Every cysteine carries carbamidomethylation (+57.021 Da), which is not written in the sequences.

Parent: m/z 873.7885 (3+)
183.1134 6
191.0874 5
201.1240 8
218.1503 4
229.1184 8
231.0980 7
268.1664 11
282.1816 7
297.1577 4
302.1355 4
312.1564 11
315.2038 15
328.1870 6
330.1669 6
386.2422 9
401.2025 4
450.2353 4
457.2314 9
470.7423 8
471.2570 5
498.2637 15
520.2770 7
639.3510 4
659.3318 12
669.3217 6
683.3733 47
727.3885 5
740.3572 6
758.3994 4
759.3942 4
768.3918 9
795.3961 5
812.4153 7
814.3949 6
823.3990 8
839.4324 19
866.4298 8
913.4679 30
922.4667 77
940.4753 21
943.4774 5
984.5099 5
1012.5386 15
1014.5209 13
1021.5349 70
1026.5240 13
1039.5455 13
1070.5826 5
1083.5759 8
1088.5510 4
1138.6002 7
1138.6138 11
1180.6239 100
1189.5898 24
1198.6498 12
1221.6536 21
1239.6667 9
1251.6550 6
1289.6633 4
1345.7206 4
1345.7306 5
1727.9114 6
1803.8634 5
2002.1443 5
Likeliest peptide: VPAQATAEATVVTEAPAVTEPAEAPAK
Chance of being right: 0.98
Modified residues: none
Chemical formula: C114H187N29O41
Theoretical neutral mass: 2618.3439 Da
Matched intensity: 73%
Source protein: RNA helicase (cshA, A0ABY3Z3Z7)
Protein's organism: Streptomyces rimosus
Observed mass: 2618.344 Da
Annotated peaks: 218.1503 = y(2), 315.2038 = y(3), 386.2422 = y(4), 683.3733 = y(7), 812.4153 = y(8), 913.4679 = y(9), 457.2314 = y(9)++, 1012.5386 = y(10), 1083.5759 = y(11), 1180.6239 = y(12), 1251.6550 = y(13), 1026.5240 = y(21)++, 268.1664 = b(3), 639.3510 = b(7), 768.3918 = b(8), 839.4324 = b(9), 940.4753 = b(10), 1039.5455 = b(11), 1138.6138 = b(12), 1239.6667 = b(13), 201.1240 = y(2)-NH3, 498.2637 = y(5)-NH3, 795.3961 = y(8)-NH3, 450.2353 = b(5)-NH3, 922.4667 = b(10)-H2O, 1021.5349 = b(11)-H2O, 1221.6536 = b(13)-H2O, 231.0980 = int. TE, 297.1577 = int. PAQ, 302.1355 = int. TAE, 312.1564 = int. VTE-H2O, 330.1669 = int. VTE, 401.2025 = int. EATV

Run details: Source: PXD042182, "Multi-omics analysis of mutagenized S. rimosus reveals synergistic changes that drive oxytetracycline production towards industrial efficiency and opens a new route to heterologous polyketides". organism=Streptomyces rimosus subsp. rimosus. Experimental condition: material: cells. Peptides were generated by digestion with trypsin. The spectra were recorded on Q Exactive HF. Multiply charged fragments may be listed at their singly charged m/z, since the data were charge-deconvoluted.